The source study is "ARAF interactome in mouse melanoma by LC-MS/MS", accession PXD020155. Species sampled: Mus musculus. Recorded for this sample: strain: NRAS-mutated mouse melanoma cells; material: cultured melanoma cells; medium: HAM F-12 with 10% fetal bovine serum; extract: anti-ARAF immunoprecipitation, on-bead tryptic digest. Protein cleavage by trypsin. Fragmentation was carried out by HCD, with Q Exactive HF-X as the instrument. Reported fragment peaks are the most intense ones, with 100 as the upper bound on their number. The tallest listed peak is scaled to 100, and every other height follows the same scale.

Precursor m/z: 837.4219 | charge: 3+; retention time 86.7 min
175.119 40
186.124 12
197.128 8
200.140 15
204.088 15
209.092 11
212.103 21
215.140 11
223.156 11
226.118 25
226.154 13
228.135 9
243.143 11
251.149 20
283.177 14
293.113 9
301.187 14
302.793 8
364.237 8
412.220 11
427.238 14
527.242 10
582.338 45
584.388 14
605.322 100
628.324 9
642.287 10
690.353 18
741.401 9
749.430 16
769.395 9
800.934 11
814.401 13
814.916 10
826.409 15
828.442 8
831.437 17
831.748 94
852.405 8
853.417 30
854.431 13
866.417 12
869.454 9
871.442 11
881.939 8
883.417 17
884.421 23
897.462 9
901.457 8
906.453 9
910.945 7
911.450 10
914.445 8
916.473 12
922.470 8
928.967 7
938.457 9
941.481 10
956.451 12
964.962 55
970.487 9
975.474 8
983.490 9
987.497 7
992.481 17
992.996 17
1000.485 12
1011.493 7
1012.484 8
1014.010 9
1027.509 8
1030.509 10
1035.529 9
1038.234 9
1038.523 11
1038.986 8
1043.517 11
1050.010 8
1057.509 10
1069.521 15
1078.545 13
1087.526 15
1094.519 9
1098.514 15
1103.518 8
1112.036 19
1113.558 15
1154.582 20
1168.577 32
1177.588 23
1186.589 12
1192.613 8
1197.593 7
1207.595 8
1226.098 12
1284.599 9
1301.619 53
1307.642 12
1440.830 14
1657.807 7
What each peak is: 605.322 = y9++, 831.748 = precursor-NH3+++, 964.962 = b15++, 1301.619 = b10, 582.338 = y4, 175.119 = y1, 1168.577 = b18++, 853.417 = b6, 1177.588 = y18++, 1112.036 = b17++, 690.353 = b5, 992.481 = y15++, 1113.558 = y17++, 200.140 = internal NL-CO, 1069.521 = b8-H2O, 1087.526 = b8, 427.238 = y6++, 1000.485 = b7, 956.451 = b15-NH3++, 1186.589 = b9, 1307.642 = y10-NH3, 911.450 = y14++ isotope, 293.113 = internal EY, 228.135 = internal NL, 1284.599 = b10-NH3, 983.490 = y15-H2O++, 1103.518 = b17-NH3++, 1192.613 = y9-NH3, 1657.807 = b13, 910.945 = y14++
Assignment: RQIEYYFSVDNLERDFFLR - confident
PTMs: none
Elemental formula: C116H168N30O33
Error: +1.9 ppm
Matched intensity: 48%
Bond coverage: 13 of 18
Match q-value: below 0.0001
Protein: La-related protein 1 (Larp1, Q6ZQ58)